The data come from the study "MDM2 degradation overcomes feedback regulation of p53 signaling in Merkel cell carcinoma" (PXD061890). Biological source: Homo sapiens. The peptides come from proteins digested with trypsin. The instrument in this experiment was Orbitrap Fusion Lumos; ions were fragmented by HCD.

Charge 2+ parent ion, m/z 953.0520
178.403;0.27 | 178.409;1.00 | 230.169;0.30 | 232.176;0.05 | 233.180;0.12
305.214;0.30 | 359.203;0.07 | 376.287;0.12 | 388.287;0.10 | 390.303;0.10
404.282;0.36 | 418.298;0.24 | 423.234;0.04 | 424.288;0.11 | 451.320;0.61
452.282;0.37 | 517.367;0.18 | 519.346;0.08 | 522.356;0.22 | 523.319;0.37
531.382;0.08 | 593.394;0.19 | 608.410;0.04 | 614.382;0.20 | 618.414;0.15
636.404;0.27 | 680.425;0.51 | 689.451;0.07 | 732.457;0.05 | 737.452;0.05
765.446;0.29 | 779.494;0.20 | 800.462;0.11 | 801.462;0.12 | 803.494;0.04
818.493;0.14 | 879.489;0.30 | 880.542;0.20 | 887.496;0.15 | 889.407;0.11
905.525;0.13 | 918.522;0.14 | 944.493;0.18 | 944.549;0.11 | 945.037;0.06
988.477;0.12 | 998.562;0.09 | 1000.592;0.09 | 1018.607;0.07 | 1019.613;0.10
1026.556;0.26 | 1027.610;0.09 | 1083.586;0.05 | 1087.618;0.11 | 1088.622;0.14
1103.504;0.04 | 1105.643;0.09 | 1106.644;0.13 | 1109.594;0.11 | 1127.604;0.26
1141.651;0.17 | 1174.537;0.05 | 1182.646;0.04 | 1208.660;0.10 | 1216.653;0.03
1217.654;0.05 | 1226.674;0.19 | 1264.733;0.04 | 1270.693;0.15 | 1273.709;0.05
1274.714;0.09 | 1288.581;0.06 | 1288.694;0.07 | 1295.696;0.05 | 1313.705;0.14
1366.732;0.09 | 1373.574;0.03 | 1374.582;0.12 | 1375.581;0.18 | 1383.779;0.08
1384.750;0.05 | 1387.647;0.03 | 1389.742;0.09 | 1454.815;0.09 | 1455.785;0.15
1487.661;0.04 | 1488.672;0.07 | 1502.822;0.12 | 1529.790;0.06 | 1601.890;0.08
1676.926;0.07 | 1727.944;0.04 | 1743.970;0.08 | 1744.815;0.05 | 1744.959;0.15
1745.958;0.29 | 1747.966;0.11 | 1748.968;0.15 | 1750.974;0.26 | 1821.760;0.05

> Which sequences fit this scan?
[+304.2071]-VLTAESLSWYK[+304.2071] - 0.99

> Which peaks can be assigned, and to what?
{"y1": 451.320, "y2": 614.382, "y3": 800.462, "y4": 887.496, "y6": 1087.618, "y7": 1216.653, "b1": 404.282, "b2": 517.367, "b3": 618.414, "b4": 689.451, "b5": 818.493, "b6": 905.525, "b7": 1018.607, "b8": 1105.643, "b9-H2O": 1273.709, "a1": 376.287, "cleaved tag": 305.214, "y3+i": 801.462, "y6+i": 1088.622, "y7+i": 1217.654}

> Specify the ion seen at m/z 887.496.
m/z: 887.496 | Ion: y4 | Description: the last 4 residues (SWYK), charge 1+

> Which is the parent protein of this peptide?
Dynamin-2 (DNM2, P50570), residues 544 to 554; the same sequence is also encoded elsewhere (other genes: 1).

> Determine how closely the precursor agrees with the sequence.
Calculated m/z 953.0525 implies an error of -0.5 ppm.

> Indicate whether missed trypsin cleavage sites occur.
Missed sites: 0.